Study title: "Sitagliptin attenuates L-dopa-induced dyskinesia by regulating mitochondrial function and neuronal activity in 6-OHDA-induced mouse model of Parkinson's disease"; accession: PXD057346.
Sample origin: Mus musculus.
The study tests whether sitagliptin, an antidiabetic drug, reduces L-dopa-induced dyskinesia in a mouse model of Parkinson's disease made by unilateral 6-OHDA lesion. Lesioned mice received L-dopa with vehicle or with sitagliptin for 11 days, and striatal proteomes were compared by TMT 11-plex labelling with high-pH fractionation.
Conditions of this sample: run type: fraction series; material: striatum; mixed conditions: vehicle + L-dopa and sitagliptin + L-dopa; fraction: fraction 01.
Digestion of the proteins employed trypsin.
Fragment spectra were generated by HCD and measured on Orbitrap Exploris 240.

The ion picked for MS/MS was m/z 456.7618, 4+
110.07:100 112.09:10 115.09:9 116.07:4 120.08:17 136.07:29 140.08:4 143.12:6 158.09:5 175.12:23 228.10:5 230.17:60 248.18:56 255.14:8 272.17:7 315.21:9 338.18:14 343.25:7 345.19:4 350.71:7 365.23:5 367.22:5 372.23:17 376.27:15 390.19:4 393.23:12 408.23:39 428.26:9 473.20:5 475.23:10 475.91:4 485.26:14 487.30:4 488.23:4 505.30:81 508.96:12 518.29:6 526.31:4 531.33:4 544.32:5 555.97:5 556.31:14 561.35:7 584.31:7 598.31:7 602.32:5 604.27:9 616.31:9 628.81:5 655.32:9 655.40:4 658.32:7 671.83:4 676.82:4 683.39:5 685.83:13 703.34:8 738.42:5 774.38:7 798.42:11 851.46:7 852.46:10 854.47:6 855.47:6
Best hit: (+229.16)-LGGSRDPGPEK(+229.16)PR (prob. 99%)
Theoretical neutral mass: 1823.0419 Da
Mass error: -13.0 ppm
Explained intensity: 39%
Cleavages seen: 8 of 12
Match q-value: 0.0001
Taxon: Mus musculus
Measured neutral mass: 1823.018 Da
Stretches of unproven order: G2-S4, P7-G8, P9-E10
Ion assignments:
110.07 100 ?
112.09 10 Imm-R-NH3
115.09 9 ?
116.07 4 ?
120.08 17 ?
136.07 29 ?
140.08 4 ?
143.12 6 ?
158.09 5 y1-NH3
175.12 23 y1
228.10 5 ?
230.17 60 tag ion
248.18 56 ?
255.14 8 y2-NH3
272.17 7 y2
315.21 9 y3++
338.18 14 ?
343.25 7 b1
345.19 4 ?
350.71 7 b5++
365.23 5 ?
367.22 5 ?
372.23 17 ?
376.27 15 ?
390.19 4 ?
393.23 12 ?
408.23 39 b6++
428.26 9 y5++
473.20 5 ?
475.23 10 ?
475.91 4 ?
485.26 14 b8++
487.30 4 ?
488.23 4 ?
505.30 81 y7++
508.96 12 ?
518.29 6 b11+++
526.31 4 b4-H2O
531.33 4 ?
544.32 5 b4
555.97 5 ?
556.31 14 ?
561.35 7 ?
584.31 7 ?
598.31 7 b10++
602.32 5 ?
604.27 9 ?
616.31 9 ?
628.81 5 ?
655.32 9 ?
655.40 4 ?
658.32 7 ?
671.83 4 ?
676.82 4 ?
683.39 5 b5-NH3
685.83 13 ?
703.34 8 ?
738.42 5 int. PGPEK(+229.16)
774.38 7 ?
798.42 11 b6-NH3
851.46 7 ?
852.46 10 ?
854.47 6 ?
855.47 6 ?